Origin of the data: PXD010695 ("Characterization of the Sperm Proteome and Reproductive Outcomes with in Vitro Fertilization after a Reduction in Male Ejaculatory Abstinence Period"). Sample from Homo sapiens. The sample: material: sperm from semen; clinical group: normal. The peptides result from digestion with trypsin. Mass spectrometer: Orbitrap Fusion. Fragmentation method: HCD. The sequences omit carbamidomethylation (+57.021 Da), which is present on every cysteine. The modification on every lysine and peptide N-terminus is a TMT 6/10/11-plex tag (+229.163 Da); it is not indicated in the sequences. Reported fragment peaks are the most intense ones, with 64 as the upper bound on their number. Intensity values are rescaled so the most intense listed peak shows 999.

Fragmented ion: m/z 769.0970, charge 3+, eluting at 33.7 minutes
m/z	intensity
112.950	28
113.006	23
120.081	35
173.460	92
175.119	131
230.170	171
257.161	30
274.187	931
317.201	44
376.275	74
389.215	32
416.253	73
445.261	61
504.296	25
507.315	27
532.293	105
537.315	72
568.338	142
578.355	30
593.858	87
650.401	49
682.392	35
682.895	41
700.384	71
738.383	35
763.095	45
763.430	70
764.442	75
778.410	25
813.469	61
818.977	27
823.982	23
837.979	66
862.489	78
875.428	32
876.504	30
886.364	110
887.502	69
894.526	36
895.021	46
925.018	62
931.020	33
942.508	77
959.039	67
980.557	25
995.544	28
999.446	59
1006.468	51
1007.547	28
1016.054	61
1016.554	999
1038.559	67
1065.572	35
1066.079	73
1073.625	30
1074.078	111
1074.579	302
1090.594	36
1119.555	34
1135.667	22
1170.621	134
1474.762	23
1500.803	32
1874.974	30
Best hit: SQSPALELDKFLEDVR
Chance of being right: 99%
Mods: only the fixed ones | Calculated mass: 2304.2731 Da | Mass error: -1.7 ppm | Bonds covered: 13 of 15 | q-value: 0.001 | Peptide ends: one end was not made by the enzyme | Residues the ladder does not order: P4-A5, L8-D9
Annotated peaks: imm(F) (120.081) | y1 (175.119) | cleaved tag (230.170) | y2-NH3 (257.161) | y2 (274.187) | b1 (317.201) | y3 (389.215) | b2 (445.261) | a3 (504.296) | b3 (532.293) | y7++ (568.338) | y9++ (682.392) | y9++ isotope (682.895) | b5 (700.384) | p-H2O+++ (763.095) | p-NH3+++ (763.430) | b10++ (764.442) | y6 (778.410) | b6 (813.469) | b11++ (837.979) | y13++ (887.502) | b12++ (894.526) | b12++ isotope (895.021) | y14++ (931.020) | b7 (942.508) | b13++ (959.039) | b14-H2O++ (1007.547) | b14++ (1016.554) | b8-NH3 (1038.559) | b15++ (1066.079) | y7 (1135.667) | b9 (1170.621)